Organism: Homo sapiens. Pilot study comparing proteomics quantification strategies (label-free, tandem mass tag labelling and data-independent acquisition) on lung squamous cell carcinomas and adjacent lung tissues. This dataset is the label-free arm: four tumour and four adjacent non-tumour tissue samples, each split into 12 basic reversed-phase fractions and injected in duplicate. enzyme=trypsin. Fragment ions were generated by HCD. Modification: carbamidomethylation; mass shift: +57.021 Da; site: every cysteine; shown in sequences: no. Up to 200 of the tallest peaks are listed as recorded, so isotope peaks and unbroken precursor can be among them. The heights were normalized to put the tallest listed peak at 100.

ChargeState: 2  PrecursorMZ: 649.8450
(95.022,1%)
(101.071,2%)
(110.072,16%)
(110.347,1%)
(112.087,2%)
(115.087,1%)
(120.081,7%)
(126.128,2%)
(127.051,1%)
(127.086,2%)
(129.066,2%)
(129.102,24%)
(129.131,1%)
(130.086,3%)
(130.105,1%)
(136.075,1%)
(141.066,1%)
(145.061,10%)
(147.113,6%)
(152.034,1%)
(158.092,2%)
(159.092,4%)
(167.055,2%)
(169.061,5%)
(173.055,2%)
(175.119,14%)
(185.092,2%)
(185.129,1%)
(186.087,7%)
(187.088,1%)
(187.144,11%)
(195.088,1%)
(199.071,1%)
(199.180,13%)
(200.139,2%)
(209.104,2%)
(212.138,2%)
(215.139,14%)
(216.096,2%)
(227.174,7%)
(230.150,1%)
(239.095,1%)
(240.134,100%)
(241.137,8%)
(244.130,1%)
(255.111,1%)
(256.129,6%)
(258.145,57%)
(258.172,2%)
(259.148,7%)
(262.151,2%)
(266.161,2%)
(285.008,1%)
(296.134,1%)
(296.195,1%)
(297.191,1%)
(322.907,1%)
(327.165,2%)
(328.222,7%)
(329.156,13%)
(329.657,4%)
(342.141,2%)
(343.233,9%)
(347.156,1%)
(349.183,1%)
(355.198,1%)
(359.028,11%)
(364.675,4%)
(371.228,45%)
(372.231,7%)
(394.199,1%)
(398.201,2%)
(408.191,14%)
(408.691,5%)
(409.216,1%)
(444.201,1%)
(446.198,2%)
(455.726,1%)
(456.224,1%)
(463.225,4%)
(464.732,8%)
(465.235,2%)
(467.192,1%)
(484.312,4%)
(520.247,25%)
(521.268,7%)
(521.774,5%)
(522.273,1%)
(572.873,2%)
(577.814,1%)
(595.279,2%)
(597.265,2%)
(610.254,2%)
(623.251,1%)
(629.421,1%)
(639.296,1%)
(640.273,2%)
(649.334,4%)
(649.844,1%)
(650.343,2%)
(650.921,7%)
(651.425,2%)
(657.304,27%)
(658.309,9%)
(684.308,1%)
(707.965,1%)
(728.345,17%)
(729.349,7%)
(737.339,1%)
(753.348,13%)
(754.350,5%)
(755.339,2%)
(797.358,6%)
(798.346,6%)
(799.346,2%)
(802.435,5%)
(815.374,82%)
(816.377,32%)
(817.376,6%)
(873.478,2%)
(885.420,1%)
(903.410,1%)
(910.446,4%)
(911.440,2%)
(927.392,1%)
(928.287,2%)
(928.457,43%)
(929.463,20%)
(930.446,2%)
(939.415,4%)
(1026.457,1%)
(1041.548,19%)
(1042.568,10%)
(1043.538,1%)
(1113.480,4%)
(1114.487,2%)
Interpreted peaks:
175.119,y1
262.151,y2
349.183,y3
463.225,y4
520.247,y5
657.304,y6
329.156,y6²⁺
728.345,y7
364.675,y7²⁺
815.374,y8
408.191,y8²⁺
928.457,y9
464.732,y9²⁺
1041.548,y10
577.814,y11²⁺
145.061,b1
258.145,b2
371.228,b3
484.312,b4
158.092,y1-NH3
446.198,y4-NH3
639.296,y6-H2O
640.273,y6-NH3
797.358,y8-H2O
798.346,y8-NH3
910.446,y9-H2O
455.726,y9-H2O²⁺
456.224,y9-NH3²⁺
240.134,b2-H2O
230.150,a2
343.233,a3
649.844,precursor²⁺
195.088,int(HG)
199.180,int(IL-CO)
209.104,int(AH)
227.174,int(IL)
296.134,int(SAH)
409.216,int(ISAH)
110.072,H immonium
112.087,R-NH3 immonium
241.137,b2-H2O M+1
259.148,b2 M+1
329.657,y6²⁺ M+1
372.231,b3 M+1
408.691,y8²⁺ M+1
465.235,y9²⁺ M+1
650.343,precursor²⁺ M+1
658.309,y6 M+1
729.349,y7 M+1
799.346,y8-NH3 M+1
816.377,y8 M+1
817.376,y8 M+2
929.463,y9 M+1
Peptide call: [Carbamyl]-TILISAHGNSSR [99%]
PTMs: carbamylation on the N-terminus
Cleavages seen: 11 of 11
Protein's organism: Homo sapiens
Precursor neutral mass: 1297.675 Da